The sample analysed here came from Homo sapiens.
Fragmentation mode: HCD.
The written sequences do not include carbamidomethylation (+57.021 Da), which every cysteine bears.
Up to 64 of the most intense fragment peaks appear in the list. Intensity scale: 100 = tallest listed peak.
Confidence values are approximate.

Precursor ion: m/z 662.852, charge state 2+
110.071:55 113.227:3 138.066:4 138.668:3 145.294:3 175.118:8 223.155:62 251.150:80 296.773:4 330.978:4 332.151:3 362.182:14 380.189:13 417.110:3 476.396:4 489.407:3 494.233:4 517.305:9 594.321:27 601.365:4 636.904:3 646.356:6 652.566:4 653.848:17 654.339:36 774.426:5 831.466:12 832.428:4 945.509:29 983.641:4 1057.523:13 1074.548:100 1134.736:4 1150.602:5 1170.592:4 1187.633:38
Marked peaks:
175.118,y1
517.305,y4
646.356,y5
831.466,y7
945.509,y8
1074.548,y9
1187.633,y10
594.321,y10^2+
251.150,b2
380.189,b3
494.233,b4
1057.523,y9-NH3
362.182,b3-H2O
223.155,a2
653.848,prec-H2O^2+
654.339,prec-NH3^2+
110.071,Imm-H
Putative IDs: {"HLENGKETLQR": "confident"}
Modifications: none; Calculated monoisotopic mass: 1323.6895 Da; Cleavages seen: 7 of 10; Neutral mass: 1323.689 Da